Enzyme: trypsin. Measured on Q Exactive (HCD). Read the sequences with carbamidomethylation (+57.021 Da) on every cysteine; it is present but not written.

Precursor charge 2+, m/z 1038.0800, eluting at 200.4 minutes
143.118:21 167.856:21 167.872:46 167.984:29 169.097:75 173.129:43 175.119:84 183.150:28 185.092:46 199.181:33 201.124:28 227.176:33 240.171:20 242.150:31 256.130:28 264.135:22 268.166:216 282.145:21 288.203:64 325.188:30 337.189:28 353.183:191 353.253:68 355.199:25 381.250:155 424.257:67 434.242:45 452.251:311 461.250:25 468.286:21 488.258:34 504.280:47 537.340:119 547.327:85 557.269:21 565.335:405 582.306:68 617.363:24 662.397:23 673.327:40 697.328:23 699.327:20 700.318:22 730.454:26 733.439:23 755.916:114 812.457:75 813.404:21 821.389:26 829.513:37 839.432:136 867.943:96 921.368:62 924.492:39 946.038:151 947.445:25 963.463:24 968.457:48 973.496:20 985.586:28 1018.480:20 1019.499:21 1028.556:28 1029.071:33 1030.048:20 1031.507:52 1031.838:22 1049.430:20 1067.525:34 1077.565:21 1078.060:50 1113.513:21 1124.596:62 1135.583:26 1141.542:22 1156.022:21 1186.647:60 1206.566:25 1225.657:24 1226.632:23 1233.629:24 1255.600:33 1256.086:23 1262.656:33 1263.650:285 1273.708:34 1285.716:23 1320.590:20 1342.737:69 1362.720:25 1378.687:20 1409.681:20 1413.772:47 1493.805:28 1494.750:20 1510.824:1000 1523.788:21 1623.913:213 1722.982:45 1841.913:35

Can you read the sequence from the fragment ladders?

With a charge of 2+, the precursor at m/z 1038.0800 amounts to 2074.145 Da as a neutral molecule.

y ladder as read from the C-terminus, with water plus a proton (19.018) as the base:
y1 175.119: +156.101 = R
y2 288.203: +113.084 = L/I
y4 504.280: +216.077 = a mass that would fit D + T, or E + S
y5 617.363: +113.083 = L/I
y6 730.454: +113.091 = L/I
y7 829.513: +99.059 = V
y? 1186.647: +357.134 = residues not identified by this step
y? 1285.716: +99.069 = V
y? 1342.737: +57.021 = G
y? 1413.772: +71.035 = A
y? 1510.824: +97.052 = P
y? 1623.913: +113.089 = L/I
y? 1722.982: +99.069 = V
MH+ exceeds the last y ion by 352.17, corresponding to residues not identified by this step

The b ions, taken from the N-terminus, build up from a proton (1.007):
b2 185.092: +184.085 = a mass that would fit P + S
b3 282.145: +97.053 = P
b4 353.183: +71.038 = A
b5 452.251: +99.068 = V
b6 565.335: +113.084 = L/I

So far the sequence reads (184.085 Da)PAVLPAGV(357.134 Da)VLL(216.077 Da)LR, with masses in place of the unread parts. L stands for leucine or isoleucine, which have the same mass.

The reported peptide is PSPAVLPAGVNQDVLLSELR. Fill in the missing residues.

184.085: PS, 184.085 by calculation
357.134: NQD, 357.128 by calculation
216.077: SE, 216.075 by calculation
Calculated mass 2074.142 Da; observed 2074.145 Da.

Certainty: near certain
Peak assignments:
ion	m/z
y14	1510.82
b6	565.34
b5	452.25
int. PAV	268.17
y15	1623.91
b4	353.18
int. PAVL	381.25
y18++	946.04
a6	537.34
y14++	755.92
b6-H2O	547.33
y1	175.12
y15++	812.46
int. PA	169.10
y12	1342.74
a5	424.26
y2	288.20
y10	1186.65
y4	504.28
y13	1413.77
b2	185.09
y16	1722.98
b5-H2O	434.24
int. LS-CO	173.13
y7	829.51
int. LL-CO	199.18
p-H2O++	1029.07
int. LL	227.18
a4	325.19
int. LS	201.12
y14-NH3	1493.81
int. SPA	256.13
y6	730.45
int. SPAV	355.20
y5	617.36
y11	1285.72
b3-H2O	264.14
b3	282.15